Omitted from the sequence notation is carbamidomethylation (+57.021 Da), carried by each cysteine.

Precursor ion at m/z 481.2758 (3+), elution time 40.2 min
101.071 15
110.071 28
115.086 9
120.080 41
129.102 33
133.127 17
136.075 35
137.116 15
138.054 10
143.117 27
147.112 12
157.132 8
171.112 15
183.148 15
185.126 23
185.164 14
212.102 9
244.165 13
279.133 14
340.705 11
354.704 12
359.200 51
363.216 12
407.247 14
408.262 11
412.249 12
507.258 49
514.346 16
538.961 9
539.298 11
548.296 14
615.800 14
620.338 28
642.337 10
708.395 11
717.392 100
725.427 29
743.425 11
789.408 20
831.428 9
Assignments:
147.112	y1 +K
507.258	y4 +SCL
620.338	y5 +L
717.392	y6 +P
359.200	y6++
831.428	y7 +N
129.102	b2++ +KK
725.427	b7
363.216	b7++
708.395	b7-NH3
354.704	b7-NH3++
212.102	int. PN
Ranking:
- KKISGPNPLSCLK [very high, 99%]
Bond coverage: 6 of 12; Organism: Homo sapiens; Neutral mass: 1440.806 Da; Order not shown by the fragments: I3-P6, S10-L12

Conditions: Organism: Homo sapiens. Conditions of this sample: extract: whole proteome; method: triplex SILAC (light/medium/heavy), basic reversed-phase fractionation, Q Exactive; silac mix: light lenalidomide 1 uM, medium lenalidomide 10 uM, heavy DMSO; fraction: 24. Digestion protease: trypsin. Ions fragmented via HCD.